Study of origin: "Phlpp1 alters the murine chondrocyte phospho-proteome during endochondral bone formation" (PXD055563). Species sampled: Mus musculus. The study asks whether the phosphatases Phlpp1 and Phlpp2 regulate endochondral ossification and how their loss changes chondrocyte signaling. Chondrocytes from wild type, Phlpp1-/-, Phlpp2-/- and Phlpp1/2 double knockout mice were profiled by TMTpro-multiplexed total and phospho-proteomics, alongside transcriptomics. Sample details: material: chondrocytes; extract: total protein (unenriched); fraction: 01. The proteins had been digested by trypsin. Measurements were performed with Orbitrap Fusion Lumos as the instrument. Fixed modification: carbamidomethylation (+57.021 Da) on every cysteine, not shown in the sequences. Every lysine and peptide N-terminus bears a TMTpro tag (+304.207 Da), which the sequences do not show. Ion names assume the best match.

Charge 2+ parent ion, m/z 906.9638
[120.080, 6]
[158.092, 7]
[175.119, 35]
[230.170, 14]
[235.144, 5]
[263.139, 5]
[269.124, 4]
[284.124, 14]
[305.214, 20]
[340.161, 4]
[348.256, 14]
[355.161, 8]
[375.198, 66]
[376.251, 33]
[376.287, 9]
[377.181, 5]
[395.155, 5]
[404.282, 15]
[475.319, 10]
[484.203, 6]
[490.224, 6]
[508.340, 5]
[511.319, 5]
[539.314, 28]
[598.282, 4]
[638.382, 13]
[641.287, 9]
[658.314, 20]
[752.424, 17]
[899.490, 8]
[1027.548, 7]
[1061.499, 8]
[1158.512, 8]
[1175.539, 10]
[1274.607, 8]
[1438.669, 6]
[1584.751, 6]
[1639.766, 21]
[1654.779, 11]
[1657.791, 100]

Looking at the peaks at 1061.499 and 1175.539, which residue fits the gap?
With a residue mass of 114.043, asparagine (N) matches the gap of 114.040.

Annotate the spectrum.
y1 175.119, y3 375.198, y4 490.224, y6 658.314, y9 1061.499, y10 1175.539, y11 1274.607, b1 376.251, b2 539.314, b3 638.382, b4 752.424, b5 899.490, b6 1027.548, y1-NH3 158.092, y6-NH3 641.287, y10-NH3 1158.512, a1 348.256, a2 511.319, internal YV-CO 235.144, internal YV 263.139, internal PAD 284.124, internal PADA 355.161, internal YVN 377.181, internal PADAE 484.203, imm F 120.080, tag ion 305.214

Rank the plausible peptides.
1. AYVNFQQPADAER (confidence 0.99)

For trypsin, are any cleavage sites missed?
Missed cleavages: none.

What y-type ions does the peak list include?
y1, y3, y4, y6, y9, y10 and y11.

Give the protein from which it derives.
Polyadenylate-binding protein 1 (Pabpc1, P29341), residues 55 to 67; the same sequence is also encoded elsewhere (other genes: 1).